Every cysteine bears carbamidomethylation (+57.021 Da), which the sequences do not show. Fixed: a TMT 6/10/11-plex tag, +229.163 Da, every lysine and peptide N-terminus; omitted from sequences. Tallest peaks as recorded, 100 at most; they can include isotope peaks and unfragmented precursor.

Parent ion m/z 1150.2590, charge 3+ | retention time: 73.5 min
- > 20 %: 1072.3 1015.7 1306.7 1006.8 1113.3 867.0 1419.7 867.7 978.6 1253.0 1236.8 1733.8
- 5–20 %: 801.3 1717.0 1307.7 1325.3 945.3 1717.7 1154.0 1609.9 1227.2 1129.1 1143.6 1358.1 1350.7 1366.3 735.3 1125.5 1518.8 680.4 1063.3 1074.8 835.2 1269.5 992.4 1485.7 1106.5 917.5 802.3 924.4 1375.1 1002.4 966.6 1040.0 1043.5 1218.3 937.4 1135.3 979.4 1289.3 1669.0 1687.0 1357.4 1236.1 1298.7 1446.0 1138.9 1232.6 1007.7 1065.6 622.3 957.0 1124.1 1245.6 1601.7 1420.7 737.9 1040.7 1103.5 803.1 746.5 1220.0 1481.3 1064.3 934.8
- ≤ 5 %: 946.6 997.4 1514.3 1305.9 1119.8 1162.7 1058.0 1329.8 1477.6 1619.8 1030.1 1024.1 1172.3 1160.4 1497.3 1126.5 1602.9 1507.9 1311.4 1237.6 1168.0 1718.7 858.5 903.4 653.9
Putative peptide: FM[Oxidation]FHGLPGLNIEMPTVLYPTPLPQYDGR (prob. 90%)
Molecular formula: C158[13C]4H243N36[15N]O42S2; Calculated mass: 3447.7562 Da; Share of listed intensity explained: 46%; Cleavages seen: 12 of 27; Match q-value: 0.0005; Protein: HEAT repeat-containing protein 6 (HEATR6, Q6AI08); Taxon: Homo sapiens; Precursor neutral mass: 3447.755 Da
Peak identities: 653.9 is y11++; 680.4 is b10++; 735.3 is y6; 867.0 is b13++; 924.4 is y16++; 978.6 is b6; 979.4 is b6 13C; 1006.8 is b16-H2O++; 1015.7 is b16++; 1063.3 is b17-H2O++; 1072.3 is b17++; 1125.5 is y10-H2O; 1126.5 is y10-H2O 13C; 1143.6 is y10; 1154.0 is b18++; 1227.2 is y22-H2O++; 1236.1 is y22++; 1245.6 is b9; 1253.0 is b20++; 1306.7 is y11; 1307.7 is y11 13C; 1358.1 is b22++; 1419.7 is y12; 1420.7 is y12 13C; 1518.8 is y13; 1619.8 is y14; 1717.0 is y15

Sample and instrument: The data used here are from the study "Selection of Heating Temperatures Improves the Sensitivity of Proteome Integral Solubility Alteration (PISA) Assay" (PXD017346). Source organism: Homo sapiens. Conditions of this sample: material: cell line lysate. The peptides result from digestion with trypsin. Mass spectrometer: Orbitrap Fusion. Fragmentation method: CID. Fragments were measured at unit resolution, so match them within 0.5 m/z.